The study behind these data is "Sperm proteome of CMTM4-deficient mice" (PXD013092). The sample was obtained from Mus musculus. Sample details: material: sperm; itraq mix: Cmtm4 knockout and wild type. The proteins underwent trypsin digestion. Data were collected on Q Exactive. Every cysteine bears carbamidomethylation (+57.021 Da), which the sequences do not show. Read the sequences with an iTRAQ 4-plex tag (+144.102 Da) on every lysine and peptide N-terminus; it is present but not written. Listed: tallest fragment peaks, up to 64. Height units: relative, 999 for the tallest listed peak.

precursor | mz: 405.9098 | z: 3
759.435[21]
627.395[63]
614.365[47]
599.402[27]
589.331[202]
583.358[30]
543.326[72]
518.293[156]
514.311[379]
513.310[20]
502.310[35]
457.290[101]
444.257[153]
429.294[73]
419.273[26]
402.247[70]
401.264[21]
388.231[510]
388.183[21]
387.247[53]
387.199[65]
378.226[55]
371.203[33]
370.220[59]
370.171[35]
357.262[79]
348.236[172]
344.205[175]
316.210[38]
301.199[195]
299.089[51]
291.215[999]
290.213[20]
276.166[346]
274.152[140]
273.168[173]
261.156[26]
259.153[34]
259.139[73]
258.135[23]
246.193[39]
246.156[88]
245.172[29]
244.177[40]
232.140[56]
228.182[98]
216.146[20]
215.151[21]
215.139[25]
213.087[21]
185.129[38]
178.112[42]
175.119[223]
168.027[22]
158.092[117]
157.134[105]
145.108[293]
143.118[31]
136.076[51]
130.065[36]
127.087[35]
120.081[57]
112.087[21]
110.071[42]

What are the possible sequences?
QAIGIALETR 0.99

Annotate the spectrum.
- R-NH3 immonium, 112.087
- whole tag, 145.108
- y1-NH3, 158.092
- y1, 175.119
- a1, 245.172
- y2-NH3, 259.139
- b1, 273.168
- y2, 276.166
- a2, 316.210
- b2, 344.205
- y3-H2O, 387.199
- y3-NH3, 388.183
- a3, 429.294
- b3, 457.290
- b4, 514.311
- y4, 518.293
- y5, 589.331
- a5, 599.402
- b5, 627.395
- y7, 759.435

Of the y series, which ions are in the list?
y1, y2, y4, y5 and y7.